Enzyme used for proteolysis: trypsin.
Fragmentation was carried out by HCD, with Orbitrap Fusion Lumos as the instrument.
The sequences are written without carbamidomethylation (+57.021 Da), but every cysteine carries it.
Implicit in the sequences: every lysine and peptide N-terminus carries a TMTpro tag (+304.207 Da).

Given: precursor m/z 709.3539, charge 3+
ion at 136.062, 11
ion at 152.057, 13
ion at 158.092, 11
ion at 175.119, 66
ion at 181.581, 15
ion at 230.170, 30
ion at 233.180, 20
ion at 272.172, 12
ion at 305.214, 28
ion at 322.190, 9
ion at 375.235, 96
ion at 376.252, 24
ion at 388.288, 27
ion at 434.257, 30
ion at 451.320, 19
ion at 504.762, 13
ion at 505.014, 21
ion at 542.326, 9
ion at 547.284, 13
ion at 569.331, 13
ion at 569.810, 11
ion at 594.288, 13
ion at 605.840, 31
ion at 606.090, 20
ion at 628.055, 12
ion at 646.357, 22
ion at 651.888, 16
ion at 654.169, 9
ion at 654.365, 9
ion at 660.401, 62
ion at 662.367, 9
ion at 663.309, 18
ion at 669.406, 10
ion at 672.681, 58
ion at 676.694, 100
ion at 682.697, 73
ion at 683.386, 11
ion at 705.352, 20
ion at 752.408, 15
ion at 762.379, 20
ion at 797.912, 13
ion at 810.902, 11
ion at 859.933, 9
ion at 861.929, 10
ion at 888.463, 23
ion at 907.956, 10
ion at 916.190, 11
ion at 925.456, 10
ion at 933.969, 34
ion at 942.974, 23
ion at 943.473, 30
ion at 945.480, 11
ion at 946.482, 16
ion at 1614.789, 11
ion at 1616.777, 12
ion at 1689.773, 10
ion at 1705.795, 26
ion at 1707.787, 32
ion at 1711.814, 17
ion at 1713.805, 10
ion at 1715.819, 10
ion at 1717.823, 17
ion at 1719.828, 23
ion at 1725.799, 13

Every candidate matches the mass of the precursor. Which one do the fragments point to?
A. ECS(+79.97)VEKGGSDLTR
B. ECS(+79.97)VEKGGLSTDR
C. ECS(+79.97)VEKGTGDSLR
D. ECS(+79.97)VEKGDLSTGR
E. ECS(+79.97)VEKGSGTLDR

Answer: C
Totals of matched b and y ions: 6 for A, 6 for B, 8 for C, 6 for D and 6 for E.

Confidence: firm, 99%
What each peak is: y1-NH3 158.092, y1 175.119, intact tag 305.214, y3 375.235, b1 434.257, y5 547.284, y8²⁺ 569.331, b2 594.288, b6-H3PO4²⁺ 662.367, b3-H3PO4 663.309, precursor-H3PO4³⁺ 676.694, y10²⁺ 683.386, y7 705.352, b4-H3PO4 762.379, y12-H3PO4²⁺ 797.912